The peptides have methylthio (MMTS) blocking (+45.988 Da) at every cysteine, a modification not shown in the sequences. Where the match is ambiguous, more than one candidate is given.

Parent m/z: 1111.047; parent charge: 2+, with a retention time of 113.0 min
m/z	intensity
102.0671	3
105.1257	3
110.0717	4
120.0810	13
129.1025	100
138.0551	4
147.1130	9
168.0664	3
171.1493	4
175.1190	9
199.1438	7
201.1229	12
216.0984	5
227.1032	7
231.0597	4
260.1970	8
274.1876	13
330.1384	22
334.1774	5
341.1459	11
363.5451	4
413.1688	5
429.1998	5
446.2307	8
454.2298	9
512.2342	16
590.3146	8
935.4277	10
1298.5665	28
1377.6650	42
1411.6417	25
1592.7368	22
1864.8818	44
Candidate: DLKPENLLFTDETDNSEIK
Estimated confidence: high
Modified residues: none; Elemental formula: C96H153N23O37; Theoretical neutral mass: 2220.0798 Da; Share of listed intensity explained: 53%; Bonds covered: 6 of 18; Source protein: Ribosomal protein S6 kinase alpha-5 (RPS6KA5, Q5F3L1); Location: 534-552; Protein's organism: Gallus gallus; Measured neutral mass: 2220.079 Da
Matched peaks: 120.08 (immonium F), 129.10 (y1-H2O), 147.11 (y1), 201.12 (a2), 260.20 (y2), 341.15 (internal-PEN), 454.23 (internal-PENL), 590.31 (y5), 935.43 (y8), 1298.57 (y11), 1864.88 (y16)

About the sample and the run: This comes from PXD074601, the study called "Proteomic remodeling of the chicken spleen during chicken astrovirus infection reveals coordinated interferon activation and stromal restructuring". Taxon: Gallus gallus. Conditions of this sample: strain: specific-pathogen-free White Leghorn; material: spleen; time: 4 days post-infection. Protease used: trypsin. Instrument used: Q Exactive.